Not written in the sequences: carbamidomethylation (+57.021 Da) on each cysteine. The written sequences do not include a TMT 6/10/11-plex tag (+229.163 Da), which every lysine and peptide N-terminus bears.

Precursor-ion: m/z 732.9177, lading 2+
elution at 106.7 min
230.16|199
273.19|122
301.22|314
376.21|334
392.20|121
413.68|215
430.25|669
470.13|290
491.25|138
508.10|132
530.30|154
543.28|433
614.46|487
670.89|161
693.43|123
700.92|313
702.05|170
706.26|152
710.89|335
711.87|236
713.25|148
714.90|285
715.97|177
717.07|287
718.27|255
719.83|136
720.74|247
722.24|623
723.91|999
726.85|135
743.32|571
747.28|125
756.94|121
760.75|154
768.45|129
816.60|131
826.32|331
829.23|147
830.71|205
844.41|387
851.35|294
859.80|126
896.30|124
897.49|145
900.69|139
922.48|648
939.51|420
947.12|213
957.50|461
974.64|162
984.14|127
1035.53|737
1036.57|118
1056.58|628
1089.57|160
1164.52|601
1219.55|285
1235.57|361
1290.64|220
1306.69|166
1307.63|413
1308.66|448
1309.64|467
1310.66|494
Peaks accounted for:
m/z 723.91: parent-18^2+
m/z 1035.53: y(9)
m/z 430.25: b(2)
m/z 922.48: y(8)
m/z 1056.58: b(8)
m/z 722.24: y(6)
m/z 1164.52: y(10)
m/z 743.32: b(5)
m/z 614.46: b(4)
m/z 957.50: b(7)
m/z 543.28: b(3)
m/z 939.51: b(7)-18
m/z 844.41: b(6)
m/z 301.22: b(1)
m/z 851.35: y(7)
m/z 1219.55: b(9)
m/z 1290.64: b(10)
m/z 491.25: y(4)-17
m/z 508.10: y(4)
m/z 273.19: a(1)
m/z 392.20: y(3)-17
m/z 1036.57: y(9) M+1
Best hit: AELAETIVYAR, 99%
Modified residues: only the fixed ones
Precursor mass error: +1.5 ppm
Intensity explained: 50%
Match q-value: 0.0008
Protein match: Coiled-coil domain-containing protein 3 (CCDC3, Q9BQI4)
Species: Homo sapiens
Neutral mass: 1463.821 Da

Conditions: Sample species: Homo sapiens. Cleavage enzyme: trypsin. Tandem mass spectra were obtained on Orbitrap Fusion by means of CID fragmentation. Low-resolution MS/MS; allow 0.5 m/z on fragment masses.